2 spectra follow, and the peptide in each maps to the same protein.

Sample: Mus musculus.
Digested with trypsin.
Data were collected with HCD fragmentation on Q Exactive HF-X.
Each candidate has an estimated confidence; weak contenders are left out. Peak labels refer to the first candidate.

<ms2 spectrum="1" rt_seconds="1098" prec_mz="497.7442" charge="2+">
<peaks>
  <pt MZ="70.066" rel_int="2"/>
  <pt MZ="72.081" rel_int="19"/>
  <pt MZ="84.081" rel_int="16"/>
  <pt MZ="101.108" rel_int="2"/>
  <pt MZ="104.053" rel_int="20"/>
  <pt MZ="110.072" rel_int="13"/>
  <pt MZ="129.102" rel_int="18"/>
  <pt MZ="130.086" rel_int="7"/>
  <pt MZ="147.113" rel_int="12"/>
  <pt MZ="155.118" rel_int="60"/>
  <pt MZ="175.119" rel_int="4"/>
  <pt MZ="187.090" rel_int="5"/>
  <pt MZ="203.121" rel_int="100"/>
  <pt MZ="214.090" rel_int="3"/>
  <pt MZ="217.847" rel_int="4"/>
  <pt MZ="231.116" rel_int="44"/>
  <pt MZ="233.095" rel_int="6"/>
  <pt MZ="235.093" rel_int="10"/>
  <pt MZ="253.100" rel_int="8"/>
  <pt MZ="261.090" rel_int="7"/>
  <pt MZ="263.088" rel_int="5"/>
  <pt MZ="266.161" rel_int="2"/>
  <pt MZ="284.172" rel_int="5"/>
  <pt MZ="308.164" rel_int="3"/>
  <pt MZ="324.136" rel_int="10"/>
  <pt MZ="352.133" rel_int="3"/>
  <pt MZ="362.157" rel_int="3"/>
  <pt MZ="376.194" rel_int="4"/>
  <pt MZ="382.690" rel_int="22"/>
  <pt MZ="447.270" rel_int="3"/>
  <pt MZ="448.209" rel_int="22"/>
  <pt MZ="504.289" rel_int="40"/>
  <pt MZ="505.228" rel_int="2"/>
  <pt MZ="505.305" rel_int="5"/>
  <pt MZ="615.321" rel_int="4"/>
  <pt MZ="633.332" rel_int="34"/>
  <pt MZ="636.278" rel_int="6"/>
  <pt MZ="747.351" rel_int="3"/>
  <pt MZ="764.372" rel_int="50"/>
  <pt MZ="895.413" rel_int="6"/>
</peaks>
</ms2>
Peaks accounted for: 147.113 [y1 +K] | 447.270 [y4 +GRS] | 504.289 [y5 +G] | 633.332 [y6 +E] | 764.372 [y7 +M] | 382.690 [y7^2] | 895.413 [y8 +M] | 448.209 [y8^2] | 231.116 [b2 +VM] | 362.157 [b3 +M] | 129.102 [y1-H2O] | 130.086 [y1-NH3] | 615.321 [y6-H2O] | 308.164 [y6-H2O^2] | 747.351 [y7-NH3] | 203.121 [a2] | 233.095 [int(ME-CO)] | 235.093 [int(MM-CO)] | 261.090 [int(ME)] | 263.088 [int(MM)] | 72.081 [immonium V] | 84.081 [immonium K-NH3] | 101.108 [immonium K] | 104.053 [immonium M]
Leading candidate: VMMEGGRSK
Assignment confidence: confident
Other possibilities: none close

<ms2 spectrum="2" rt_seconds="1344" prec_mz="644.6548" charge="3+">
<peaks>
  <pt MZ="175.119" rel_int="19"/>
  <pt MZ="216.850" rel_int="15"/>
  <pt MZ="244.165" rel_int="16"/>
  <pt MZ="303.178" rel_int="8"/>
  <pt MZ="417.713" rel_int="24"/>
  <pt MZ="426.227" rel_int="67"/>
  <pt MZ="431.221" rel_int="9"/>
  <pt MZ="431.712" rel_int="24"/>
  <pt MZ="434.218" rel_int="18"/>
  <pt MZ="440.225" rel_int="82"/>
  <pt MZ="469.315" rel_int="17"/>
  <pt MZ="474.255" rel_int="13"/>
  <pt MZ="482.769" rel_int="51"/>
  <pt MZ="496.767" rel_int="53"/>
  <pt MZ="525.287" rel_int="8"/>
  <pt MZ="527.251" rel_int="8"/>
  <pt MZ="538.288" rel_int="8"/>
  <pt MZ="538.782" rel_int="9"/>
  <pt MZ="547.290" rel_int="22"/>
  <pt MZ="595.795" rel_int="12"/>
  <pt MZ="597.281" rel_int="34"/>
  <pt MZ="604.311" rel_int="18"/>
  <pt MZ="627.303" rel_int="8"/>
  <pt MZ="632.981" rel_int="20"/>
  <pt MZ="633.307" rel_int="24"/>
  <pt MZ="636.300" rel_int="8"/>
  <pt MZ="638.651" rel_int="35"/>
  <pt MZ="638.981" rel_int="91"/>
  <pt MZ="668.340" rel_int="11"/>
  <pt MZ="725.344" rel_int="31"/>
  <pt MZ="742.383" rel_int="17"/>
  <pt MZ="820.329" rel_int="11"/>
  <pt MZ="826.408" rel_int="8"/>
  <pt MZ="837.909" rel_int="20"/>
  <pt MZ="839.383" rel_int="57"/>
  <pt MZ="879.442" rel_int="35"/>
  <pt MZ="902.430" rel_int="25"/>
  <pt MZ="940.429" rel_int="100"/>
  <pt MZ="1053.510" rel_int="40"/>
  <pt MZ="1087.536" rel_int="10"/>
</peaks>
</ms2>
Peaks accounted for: 175.119 [y1 +R] | 303.178 [y2 +Q] | 434.218 [y3 +M] | 597.281 [y4 +Y] | 725.344 [y5 +Q] | 839.383 [y6 +N] | 940.429 [y7 +T] | 1053.510 [y8 +L] | 595.795 [y9^2 +H] | 837.909 [y13^2] | 902.430 [y14^2 +E] | 742.383 [b6] | 879.442 [b7 +H] | 440.225 [b7^2] | 496.767 [b8^2 +L] | 547.290 [b9^2 +T] | 604.311 [b10^2 +N] | 668.340 [b11^2 +Q] | 431.221 [b7-H2O^2] | 431.712 [b7-NH3^2] | 538.288 [b9-H2O^2] | 538.782 [b9-NH3^2] | 638.651 [p-H2O^3] | 638.981 [p-NH3^3]
Leading candidate: KEERQAHLTNQYMQR
Assignment confidence: confident
Other possibilities: none close

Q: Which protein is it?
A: Polyadenylate-binding protein 1 (Pabpc1, P29341).

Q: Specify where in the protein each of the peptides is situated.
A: VMMEGGRSK (325-333), KEERQAHLTNQYMQR (371-385).

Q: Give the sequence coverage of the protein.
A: 4%, that is 24 of 636 residues.